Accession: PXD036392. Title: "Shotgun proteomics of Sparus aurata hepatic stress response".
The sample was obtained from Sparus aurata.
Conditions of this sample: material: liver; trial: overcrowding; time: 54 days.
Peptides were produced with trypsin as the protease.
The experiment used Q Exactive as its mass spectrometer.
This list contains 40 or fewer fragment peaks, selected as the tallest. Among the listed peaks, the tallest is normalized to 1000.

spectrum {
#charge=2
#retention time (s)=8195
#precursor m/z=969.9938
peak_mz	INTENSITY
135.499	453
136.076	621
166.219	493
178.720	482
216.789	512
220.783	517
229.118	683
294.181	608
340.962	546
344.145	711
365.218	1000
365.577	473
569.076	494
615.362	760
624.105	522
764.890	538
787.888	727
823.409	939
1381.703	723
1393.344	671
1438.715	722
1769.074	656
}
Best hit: IDDLTGALSSLSELHAFK + a sodium ion in place of a proton (+21.982 Da) (site open) - toss-up, 40%
Measured neutral mass: 1937.973 Da
Ion assignments: 229.118 [b2], 294.181 [y2], 344.145 [b3], 365.218 [y3], 615.362 [y5], 787.888 [b15++], 823.409 [b16++], 1381.703 [y13]